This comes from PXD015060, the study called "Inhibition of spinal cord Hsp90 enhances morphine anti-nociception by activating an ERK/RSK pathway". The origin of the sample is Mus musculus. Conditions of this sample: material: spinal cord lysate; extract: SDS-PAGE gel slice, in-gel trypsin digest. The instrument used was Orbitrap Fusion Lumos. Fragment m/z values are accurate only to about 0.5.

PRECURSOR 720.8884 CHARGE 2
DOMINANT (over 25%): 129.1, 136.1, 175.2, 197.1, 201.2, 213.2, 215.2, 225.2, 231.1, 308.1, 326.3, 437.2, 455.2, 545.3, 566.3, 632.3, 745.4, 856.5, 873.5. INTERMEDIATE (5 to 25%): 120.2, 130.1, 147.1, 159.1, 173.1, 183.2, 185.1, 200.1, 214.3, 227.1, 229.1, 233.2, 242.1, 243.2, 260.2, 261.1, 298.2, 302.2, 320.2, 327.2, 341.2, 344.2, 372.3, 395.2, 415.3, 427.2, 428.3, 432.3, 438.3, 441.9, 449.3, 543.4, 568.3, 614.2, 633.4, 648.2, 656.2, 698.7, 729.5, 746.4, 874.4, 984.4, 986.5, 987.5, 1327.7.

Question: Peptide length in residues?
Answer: Length: 12 residues.

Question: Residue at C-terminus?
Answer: Residue: arginine (R).

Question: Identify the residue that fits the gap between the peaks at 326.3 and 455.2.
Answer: Delta = 128.9; match: glutamate (E) (residue mass 129.0).

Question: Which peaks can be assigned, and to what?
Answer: 175.2: y(1) +R, 432.3: y(3) +QE, 545.3: y(4) +L, 632.3: y(5) +S, 745.4: y(6) +L, 873.5: y(7) +Q, 986.5: y(8) +L, 225.2: b(2) +[Gln->pyro-Glu]-QL, 326.3: b(3) +T, 455.2: b(4) +E, 568.3: b(5) +L, 415.3: y(3)-NH3, 856.5: y(7)-NH3, 308.1: b(3)-H2O, 197.1: a(2), 298.2: a(3), 427.2: a(4), 437.2: b(4)-H2O or y(7)(2+), 633.4: y(5) 13C, 746.4: y(6) 13C, 874.4: y(7) 13C, 987.5: y(8) 13C

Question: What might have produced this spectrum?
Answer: [Gln->pyro-Glu]-QLTELQLSLQER (prob. 0.99)

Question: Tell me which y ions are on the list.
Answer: y1, y3, y4, y5, y6, y7 and y8.

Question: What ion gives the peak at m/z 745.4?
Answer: The ion at m/z 745.4 is y(6), corresponding to the last 6 residues (LSLQER), charge 1+.